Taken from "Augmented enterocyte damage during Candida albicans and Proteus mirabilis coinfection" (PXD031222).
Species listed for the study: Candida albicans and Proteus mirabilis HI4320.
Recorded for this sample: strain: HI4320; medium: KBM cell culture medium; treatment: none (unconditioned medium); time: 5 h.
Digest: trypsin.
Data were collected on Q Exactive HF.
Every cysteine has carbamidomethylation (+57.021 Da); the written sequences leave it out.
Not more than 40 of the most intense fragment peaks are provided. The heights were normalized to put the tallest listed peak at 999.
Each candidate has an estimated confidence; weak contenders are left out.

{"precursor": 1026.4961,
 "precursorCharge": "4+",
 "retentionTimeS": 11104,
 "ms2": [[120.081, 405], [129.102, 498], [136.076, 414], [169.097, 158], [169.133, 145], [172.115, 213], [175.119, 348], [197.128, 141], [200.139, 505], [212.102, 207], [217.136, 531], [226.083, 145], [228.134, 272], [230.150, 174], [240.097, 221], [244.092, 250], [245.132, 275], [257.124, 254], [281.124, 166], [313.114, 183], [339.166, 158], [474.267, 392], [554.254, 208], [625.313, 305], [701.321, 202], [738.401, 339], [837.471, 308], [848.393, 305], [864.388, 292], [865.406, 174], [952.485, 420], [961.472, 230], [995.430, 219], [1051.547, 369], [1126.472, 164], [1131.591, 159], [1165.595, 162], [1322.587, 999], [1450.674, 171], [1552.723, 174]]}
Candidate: MLATAHIVDVNESNIQQVIEQSMTKPVMMYFYSER
How sure: 0.90
Mass error: -2.9 ppm | Matched intensity: 71% | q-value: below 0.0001 | Protein: Thioredoxin (PMI2169, B4F1N7) | Residues: 1-35
Peak annotations:
m/z 1322.587: y10+
m/z 217.136: a2+
m/z 200.139: int NI-CO
m/z 952.485: b9+
m/z 136.076: immonium Y
m/z 120.081: immonium F
m/z 1051.547: b10+
m/z 175.119: y1+
m/z 738.401: b7+
m/z 837.471: b8+
m/z 625.313: b6+
m/z 864.388: y6+
m/z 245.132: b2+
m/z 228.134: int NI
m/z 257.124: int QQ
m/z 244.092: int NE
m/z 995.430: y7+
m/z 554.254: y4+
m/z 701.321: y5+
m/z 230.150: int TK
m/z 1450.674: y11+
m/z 1126.472: y8+
m/z 1165.595: b11+
m/z 169.133: int PV-CO
m/z 226.083: int NE-H2O
m/z 197.128: int PV